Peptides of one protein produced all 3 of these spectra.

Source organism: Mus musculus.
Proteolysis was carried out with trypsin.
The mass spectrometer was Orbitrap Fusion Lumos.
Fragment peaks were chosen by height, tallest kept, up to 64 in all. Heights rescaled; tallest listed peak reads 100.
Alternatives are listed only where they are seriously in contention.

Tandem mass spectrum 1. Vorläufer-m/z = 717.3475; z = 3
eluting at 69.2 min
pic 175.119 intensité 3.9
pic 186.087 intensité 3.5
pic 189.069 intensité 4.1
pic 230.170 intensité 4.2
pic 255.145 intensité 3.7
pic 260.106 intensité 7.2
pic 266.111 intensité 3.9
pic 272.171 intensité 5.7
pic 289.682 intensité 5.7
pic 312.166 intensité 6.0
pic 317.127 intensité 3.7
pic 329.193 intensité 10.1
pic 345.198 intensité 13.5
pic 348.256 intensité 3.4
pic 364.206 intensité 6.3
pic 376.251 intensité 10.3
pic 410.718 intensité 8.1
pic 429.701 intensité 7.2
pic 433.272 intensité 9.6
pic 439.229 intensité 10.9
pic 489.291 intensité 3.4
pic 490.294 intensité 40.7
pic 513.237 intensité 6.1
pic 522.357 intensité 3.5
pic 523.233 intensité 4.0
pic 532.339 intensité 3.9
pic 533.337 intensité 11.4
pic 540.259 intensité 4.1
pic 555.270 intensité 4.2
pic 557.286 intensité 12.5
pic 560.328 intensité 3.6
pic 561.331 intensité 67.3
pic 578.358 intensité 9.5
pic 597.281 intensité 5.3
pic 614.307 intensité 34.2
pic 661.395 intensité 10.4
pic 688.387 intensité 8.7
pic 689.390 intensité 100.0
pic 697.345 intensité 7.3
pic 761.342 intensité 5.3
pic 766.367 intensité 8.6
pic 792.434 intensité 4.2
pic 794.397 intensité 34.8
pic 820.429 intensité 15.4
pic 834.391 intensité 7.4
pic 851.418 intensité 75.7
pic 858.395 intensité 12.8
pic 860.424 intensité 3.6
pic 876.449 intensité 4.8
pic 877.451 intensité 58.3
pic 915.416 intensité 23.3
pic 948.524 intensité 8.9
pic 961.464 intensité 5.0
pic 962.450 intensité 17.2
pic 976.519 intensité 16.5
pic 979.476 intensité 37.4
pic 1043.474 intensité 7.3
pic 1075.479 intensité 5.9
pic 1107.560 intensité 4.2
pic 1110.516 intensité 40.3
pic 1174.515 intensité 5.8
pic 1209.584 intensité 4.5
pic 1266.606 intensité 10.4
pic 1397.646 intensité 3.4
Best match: (tmtpro)-AGGAQMGVMQGPM(ox)GPMGPR
How sure: firm, 99%
Matched peaks: y1 175.12, internal QG 186.09, internal MG 189.07, y2-NH3 255.15, internal QM 260.11, y2 272.17, y3-NH3 312.17, internal QMG 317.13, y3 329.19, a1 348.26, b1 376.25, y8^2 429.70, b2 433.27, b3 490.29, a4 533.34, y5-NH3 540.26, y5 557.29, b4 561.33, y6-NH3 597.28, y6 614.31, a5 661.40, b5 689.39, y7-CH4SO 697.35, y7 761.34, a6 792.43, y8-CH4SO 794.40, b6 820.43, y9-CH4SO 851.42, y8 858.40, b7-NH3 860.42, b7 877.45, y9 915.42, a8 948.52, b8 976.52, y10-CH4SO 979.48, y10 1043.47, b9 1107.56, y11-CH4SO 1110.52, y11 1174.52, y12-CH4SO 1209.58, y13-CH4SO 1266.61, y14-CH4SO 1397.65

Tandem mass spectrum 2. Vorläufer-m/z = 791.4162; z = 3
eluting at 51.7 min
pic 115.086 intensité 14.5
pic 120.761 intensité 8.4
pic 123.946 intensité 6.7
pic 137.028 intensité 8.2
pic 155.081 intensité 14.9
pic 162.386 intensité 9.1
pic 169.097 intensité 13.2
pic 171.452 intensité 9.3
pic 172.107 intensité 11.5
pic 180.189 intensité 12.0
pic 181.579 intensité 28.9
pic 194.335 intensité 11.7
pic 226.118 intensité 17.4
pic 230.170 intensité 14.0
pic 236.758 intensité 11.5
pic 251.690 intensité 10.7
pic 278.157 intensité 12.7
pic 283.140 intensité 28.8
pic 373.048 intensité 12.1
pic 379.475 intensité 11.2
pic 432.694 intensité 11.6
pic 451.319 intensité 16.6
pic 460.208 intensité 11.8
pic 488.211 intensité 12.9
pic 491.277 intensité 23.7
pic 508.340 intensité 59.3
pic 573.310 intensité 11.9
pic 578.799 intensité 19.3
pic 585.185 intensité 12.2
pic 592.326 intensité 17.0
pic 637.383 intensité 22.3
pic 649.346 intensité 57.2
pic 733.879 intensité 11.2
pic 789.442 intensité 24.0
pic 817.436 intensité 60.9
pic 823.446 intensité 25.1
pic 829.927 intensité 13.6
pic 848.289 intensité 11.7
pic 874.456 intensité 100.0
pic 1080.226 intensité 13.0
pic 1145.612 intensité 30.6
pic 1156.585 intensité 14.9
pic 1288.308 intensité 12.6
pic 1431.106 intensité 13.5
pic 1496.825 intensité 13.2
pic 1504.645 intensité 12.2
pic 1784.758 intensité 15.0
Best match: (tmtpro)-GETGPAGPQGAPGPAGEEGK(tmtpro)
How sure: firm, 99%
Matched peaks: internal GP 155.08, internal PA 169.10, internal PQ 226.12, internal GPQ 283.14, y1 451.32, b2 491.28, y2 508.34, y9^2 573.31, b3 592.33, y3 637.38, b4 649.35, a6 789.44, b6 817.44, y5 823.45, b7 874.46, y9 1145.61, b10 1156.59

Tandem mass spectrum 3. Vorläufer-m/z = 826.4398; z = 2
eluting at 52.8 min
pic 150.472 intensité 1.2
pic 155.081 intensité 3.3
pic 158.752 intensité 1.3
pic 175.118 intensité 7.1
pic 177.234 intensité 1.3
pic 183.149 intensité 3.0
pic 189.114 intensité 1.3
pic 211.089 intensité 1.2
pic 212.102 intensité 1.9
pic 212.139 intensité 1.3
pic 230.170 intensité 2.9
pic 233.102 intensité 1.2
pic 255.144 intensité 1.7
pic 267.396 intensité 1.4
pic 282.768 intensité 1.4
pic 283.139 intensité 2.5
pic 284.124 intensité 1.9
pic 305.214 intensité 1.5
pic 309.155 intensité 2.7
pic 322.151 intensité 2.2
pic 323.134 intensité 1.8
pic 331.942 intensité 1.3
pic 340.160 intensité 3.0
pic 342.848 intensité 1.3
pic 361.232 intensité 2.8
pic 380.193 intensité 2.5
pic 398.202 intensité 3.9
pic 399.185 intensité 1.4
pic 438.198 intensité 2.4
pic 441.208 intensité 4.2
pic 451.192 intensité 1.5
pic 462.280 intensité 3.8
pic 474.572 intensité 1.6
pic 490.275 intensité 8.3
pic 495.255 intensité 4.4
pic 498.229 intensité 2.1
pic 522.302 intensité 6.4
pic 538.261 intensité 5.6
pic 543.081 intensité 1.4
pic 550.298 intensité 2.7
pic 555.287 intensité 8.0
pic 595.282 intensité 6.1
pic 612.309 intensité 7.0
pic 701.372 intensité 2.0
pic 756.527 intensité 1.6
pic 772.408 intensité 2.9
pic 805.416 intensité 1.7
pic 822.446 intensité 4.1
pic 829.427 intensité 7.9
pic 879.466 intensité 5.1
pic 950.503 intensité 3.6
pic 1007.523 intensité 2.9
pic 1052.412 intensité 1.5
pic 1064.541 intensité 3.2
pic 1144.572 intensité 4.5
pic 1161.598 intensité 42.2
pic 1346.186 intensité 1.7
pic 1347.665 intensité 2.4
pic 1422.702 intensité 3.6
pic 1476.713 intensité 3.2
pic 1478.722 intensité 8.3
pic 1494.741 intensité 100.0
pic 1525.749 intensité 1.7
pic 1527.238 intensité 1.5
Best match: (tmtpro)-GEPGGAGPIGPPGER
How sure: firm, 99%
Matched peaks: y1 175.12, internal PGG 212.10, internal PGGA 283.14, internal EPG 284.12, tag ion 305.21, internal GPPG 309.16, internal PGGAG 340.16, y4-NH3 441.21, y5-NH3 538.26, y5 555.29, y6-NH3 595.28, y6 612.31, y8-NH3 805.42, y8 822.45, y9 879.47, y10 950.50, y11 1007.52, y12 1064.54, y13-NH3 1144.57, y13 1161.60

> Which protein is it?
Collagen alpha-1(II) chain (Col2a1, P28481).

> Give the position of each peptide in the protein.
AGGAQMGVMQGPMGPMGPR (191-209), GETGPAGPQGAPGPAGEEGK (471-490), GEPGGAGPIGPPGER (495-509).

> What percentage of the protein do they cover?
Sequence coverage: 54/1487 residues, 4%.